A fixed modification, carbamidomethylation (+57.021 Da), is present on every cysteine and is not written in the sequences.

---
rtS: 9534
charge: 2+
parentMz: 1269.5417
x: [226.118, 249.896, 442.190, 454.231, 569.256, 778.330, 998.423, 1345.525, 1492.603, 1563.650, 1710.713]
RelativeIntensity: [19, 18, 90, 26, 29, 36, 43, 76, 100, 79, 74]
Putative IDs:
- TPQDIDSAFAFSMEGYSGSQEDR, probability 0.90
Monoisotopic mass: 2537.0653 Da; Share of listed intensity explained: 97%; Bonds covered: 7 of 22; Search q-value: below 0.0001; Protein: NADH-quinone oxidoreductase subunit G (nuoG, Q9I0J6); Species: Pseudomonas aeruginosa; Precursor neutral mass: 2537.069 Da
Interpreted peaks:
| m/z | ion |
|---|---|
| 1492.603 | y13 |
| 442.190 | b4 |
| 1563.650 | y14 |
| 1345.525 | y12 |
| 1710.713 | y15 |
| 998.423 | y9 |
| 778.330 | y7 |
| 569.256 | internal PQDID |
| 454.231 | internal PQDI |
| 226.118 | internal PQ |

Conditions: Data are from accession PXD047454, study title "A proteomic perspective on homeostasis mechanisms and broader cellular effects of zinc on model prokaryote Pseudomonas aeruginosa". The sample material stems from Pseudomonas aeruginosa PAO1. Recorded for this sample: material: cells; medium: M9 minimal medium; time: 16 h (mid-log phase). Protease used: trypsin. Acquisition was done on Q Exactive.